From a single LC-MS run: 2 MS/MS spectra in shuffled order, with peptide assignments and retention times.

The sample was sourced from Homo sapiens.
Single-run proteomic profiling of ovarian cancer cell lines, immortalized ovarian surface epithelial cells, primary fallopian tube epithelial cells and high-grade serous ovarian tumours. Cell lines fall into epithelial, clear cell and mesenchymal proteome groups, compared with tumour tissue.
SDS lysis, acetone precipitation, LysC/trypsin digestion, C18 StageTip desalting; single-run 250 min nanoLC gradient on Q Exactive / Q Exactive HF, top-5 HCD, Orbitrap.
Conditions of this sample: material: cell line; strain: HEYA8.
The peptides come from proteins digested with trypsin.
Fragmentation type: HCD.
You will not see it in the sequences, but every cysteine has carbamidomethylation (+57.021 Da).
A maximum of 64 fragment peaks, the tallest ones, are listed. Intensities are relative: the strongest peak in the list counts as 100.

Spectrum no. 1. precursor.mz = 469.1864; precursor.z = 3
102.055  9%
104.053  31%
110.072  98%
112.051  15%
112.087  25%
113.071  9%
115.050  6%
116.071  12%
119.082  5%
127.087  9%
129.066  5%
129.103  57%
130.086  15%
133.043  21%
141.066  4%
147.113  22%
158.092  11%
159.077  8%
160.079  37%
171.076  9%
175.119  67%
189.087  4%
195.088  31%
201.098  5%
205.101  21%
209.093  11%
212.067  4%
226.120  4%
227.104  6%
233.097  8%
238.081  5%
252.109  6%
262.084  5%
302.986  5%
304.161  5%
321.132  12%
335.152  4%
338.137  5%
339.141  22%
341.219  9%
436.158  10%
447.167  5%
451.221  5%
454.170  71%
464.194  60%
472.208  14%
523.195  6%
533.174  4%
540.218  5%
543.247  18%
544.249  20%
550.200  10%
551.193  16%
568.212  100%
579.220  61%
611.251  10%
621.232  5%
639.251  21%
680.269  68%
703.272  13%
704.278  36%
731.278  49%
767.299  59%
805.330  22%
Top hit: HGGSDNASTDCER [0.99]
Ion assignments: 568.212 b6, 110.072 imm. H, 454.170 b5, 680.269 y5, 175.119 y1, 579.220 y4, 464.194 y3, 767.299 y6, 195.088 b2, 112.087 imm. R-17, 339.141 b4, 133.043 imm. C(cam), 639.251 b7, 703.272 precursor^2+, 321.132 b4-18, 158.092 y1-17, 550.200 b6-18, 611.251 a7, 436.158 b5-18, 102.055 imm. E, 171.076 ST-18 internal, 159.077 AS internal, 252.109 b3, 115.050 GG internal, 540.218 a6, 447.167 y3-17, 304.161 y2, 621.232 b7-18, 141.066 AS-18 internal, 189.087 ST internal
Elution time: 12.2 minutes

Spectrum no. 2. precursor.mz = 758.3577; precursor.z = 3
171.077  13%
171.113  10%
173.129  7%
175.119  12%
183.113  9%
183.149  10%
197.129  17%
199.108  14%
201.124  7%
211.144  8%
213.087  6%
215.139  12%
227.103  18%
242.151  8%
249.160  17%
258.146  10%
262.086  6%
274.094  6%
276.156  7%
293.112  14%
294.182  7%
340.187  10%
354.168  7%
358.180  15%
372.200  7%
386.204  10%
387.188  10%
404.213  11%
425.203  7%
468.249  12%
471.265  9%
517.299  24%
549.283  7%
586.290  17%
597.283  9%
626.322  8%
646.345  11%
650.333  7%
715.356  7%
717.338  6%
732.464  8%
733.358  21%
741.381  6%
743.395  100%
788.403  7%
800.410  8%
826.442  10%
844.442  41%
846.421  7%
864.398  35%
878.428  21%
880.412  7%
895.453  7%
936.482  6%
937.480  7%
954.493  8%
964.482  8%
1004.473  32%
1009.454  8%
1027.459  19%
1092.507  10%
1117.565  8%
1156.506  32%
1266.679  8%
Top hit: FPLM[Oxidation]LDMYELCTPELQEK [0.95]
Ion assignments: 743.395 y6, 844.442 y7, 864.398 b7, 1156.506 b9, 1004.473 y8, 517.299 y4, 733.358 b6, 1027.459 b8, 227.103 PE internal, 586.290 PLM[Oxidation]LD internal, 358.180 PLM[Oxidation] internal, 199.108 TP internal, 293.112 YE internal, 468.249 PELQ internal, 404.213 y3, 646.345 y5, 340.187 PEL internal, 183.149 PL-28 internal, 171.113 TP-28 internal, 258.146 y2-18, 386.204 y3-18, 1092.507 b9-64, 826.442 y7-18, 387.188 y3-17, 471.265 PLM[Oxidation]L internal, 242.151 LQ internal, 211.144 PL internal, 1117.565 y9, 1009.454 b8-18, 276.156 y2, 372.200 y6^2+, 715.356 b6-18, 262.086 CT internal
Elution time: 222.3 minutes